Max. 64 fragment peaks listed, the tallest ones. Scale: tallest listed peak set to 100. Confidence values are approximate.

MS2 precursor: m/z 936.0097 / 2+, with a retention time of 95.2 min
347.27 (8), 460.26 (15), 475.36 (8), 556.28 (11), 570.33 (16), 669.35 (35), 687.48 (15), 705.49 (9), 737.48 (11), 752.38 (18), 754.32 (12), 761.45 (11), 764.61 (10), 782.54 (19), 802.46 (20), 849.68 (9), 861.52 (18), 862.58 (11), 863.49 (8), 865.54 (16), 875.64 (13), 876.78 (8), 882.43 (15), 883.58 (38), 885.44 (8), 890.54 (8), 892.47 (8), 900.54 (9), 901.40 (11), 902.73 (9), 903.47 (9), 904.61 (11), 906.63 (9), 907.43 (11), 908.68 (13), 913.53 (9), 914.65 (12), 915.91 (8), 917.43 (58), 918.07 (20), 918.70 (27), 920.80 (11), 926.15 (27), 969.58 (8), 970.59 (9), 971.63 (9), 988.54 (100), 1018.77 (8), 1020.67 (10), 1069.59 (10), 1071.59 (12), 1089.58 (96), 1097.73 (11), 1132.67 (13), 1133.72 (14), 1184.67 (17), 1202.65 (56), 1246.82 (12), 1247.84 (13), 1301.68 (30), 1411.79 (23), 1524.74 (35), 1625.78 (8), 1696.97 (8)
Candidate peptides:
1. LIDEVVITGEDNILTAR - 0.99
Elemental formula: C81H139N21O29
Calculated mass: 1870.0048 Da
Bonds covered: 10 of 16
Stretches of unproven order: L1-V5, G9-E10, N12-I13
What each peak is:
mz,ion
347.27,y3
460.26,y4
687.48,y6
802.46,y7
988.54,y9
1089.58,y10
1202.65,y11
1301.68,y12
570.33,b5
669.35,b6
782.54,b7
883.58,b8
1069.59,b10
1184.67,b11
1411.79,b13
1524.74,b14
1625.78,b15
1696.97,b16
556.28,y5-17
913.53,y8-18
1071.59,y10-18
865.54,b8-18

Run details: Peptides were generated by digestion with trypsin. The experiment used CID for fragmentation. The fragment scans are low resolution (about ±0.5 m/z).